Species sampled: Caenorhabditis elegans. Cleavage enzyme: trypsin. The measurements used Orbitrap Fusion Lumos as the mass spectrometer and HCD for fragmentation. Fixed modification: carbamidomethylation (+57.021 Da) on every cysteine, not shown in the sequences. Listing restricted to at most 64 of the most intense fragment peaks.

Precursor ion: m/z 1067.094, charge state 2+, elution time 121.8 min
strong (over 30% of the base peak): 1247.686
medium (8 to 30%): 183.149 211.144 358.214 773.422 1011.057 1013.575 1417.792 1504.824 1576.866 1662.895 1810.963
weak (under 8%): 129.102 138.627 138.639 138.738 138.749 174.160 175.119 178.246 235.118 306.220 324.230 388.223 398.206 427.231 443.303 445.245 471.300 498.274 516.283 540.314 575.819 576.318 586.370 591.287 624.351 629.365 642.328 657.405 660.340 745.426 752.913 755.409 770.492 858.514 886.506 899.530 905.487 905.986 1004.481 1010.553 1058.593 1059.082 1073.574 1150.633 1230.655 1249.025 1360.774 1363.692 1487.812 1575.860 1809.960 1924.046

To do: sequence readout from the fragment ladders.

For the precursor at m/z 1067.094 in charge state 2+, the neutral mass is 2132.173 Da.

y ladder, starting at 19.018 for water plus a proton, read from the C-terminus:
y1 175.119: +156.101 = R
y ion 586.370: +411.251 = a gap that this step does not resolve
y ion 657.405: +71.035 = A
y ion 770.492: +113.087 = L/I
y ion 899.530: +129.038 = E
y ion 1013.575: +114.045 = N
y ion 1150.633: +137.058 = H
y ion 1247.686: +97.053 = P
y ion 1360.774: +113.088 = L/I
y ion 1417.792: +57.018 = G
y ion 1504.824: +87.032 = S
y ion 1575.860: +71.036 = A
y ion 1662.895: +87.035 = S
y ion 1809.960: +147.065 = F
From: last y ion; to: whole peptide (MH+); difference: 323.22 = a gap that this step does not resolve

The b series is read from the N-terminus and starts from a proton (1.007):
b2 211.144: +210.137 = a gap that may be L/I + P (this step gives no order)
b3 324.230: +113.086 = L/I
b4 471.300: +147.070 = F
b6 629.365: +158.065 = a gap that may be A + S, or G + T (this step gives no order)
b8 773.422: +144.057 = a gap that may be G + S (this step gives no order)
b9 886.506: +113.084 = L/I
b ion 1363.692: +477.186 = a gap that this step does not resolve

What the steps support is [210.137 Da]LFSASGLPHNELA[411.251 Da]R; they leave the rest open. L stands for leucine or isoleucine, which have the same mass.

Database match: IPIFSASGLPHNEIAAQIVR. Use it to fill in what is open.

IP weighs 210.137, for the gap of 210.137.
AQIV weighs 411.248, for the gap of 411.251.
Total: 2132.174 Da calculated, 2132.173 Da from the precursor.

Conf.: 99%
Peak annotations:
175.119 → y(1)
183.149 → a(2)
211.144 → b(2)
235.118 → internal PH
306.220 → b(3)-H2O
324.230 → b(3)
358.214 → internal PIF
443.303 → a(4)
445.245 → internal PIFS
471.300 → b(4)
516.283 → internal PIFSA
540.314 → b(5)-H2O
575.819 → y(10)^2
576.318 → y(10)^2 13C
586.370 → y(5)
591.287 → internal PHNEI
624.351 → y(11)^2
629.365 → b(6)
657.405 → y(6)
745.426 → a(8)
752.913 → y(14)^2
755.409 → b(8)-H2O
770.492 → y(7)
773.422 → b(8)
858.514 → a(9)
886.506 → b(9)
899.530 → y(8)
905.487 → y(17)^2
905.986 → y(17)^2 13C
1010.553 → y(19)^2
1013.575 → y(9)
1058.593 → p-NH3^2
1150.633 → y(10)
1230.655 → y(11)-NH3
1247.686 → y(11)
1360.774 → y(12)
1363.692 → b(13)
1417.792 → y(13)
1487.812 → y(14)-NH3
1504.824 → y(14)
1575.860 → y(15)
1576.866 → y(15) 13C
1662.895 → y(16)
1809.960 → y(17)
1810.963 → y(17) 13C